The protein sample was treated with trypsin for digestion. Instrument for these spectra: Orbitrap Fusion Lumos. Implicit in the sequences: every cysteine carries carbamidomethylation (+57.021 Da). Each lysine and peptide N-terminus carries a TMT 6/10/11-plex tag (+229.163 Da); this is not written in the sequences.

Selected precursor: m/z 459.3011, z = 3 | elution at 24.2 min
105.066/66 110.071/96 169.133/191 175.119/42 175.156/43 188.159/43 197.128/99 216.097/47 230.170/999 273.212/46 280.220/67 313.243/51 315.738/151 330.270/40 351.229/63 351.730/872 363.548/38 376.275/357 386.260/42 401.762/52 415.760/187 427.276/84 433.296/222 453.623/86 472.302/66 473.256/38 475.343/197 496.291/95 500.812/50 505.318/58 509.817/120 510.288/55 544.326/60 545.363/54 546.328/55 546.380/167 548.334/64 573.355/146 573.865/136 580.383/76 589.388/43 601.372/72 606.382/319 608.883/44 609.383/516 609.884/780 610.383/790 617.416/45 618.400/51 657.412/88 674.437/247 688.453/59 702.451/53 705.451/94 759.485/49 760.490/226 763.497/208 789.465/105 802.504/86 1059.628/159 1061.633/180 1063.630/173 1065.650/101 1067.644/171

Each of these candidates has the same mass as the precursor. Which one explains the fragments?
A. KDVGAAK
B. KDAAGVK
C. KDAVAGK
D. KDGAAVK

Answer D: KDGAAVK.

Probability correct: 99%
Assigned peaks:
| m/z | ion |
|---|---|
| 230.170 | intact tag |
| 351.730 | b(2)(2+) |
| 376.275 | y(1) |
| 415.760 | b(4)(2+) |
| 453.623 | precursor-NH3(3+) |
| 475.343 | y(2) |
| 500.812 | b(6)(2+) |
| 546.380 | y(3) |
| 617.416 | y(4) |
| 657.412 | y(5)-NH3 |
| 674.437 | y(5) |
| 702.451 | b(2) |
| 789.465 | y(6) |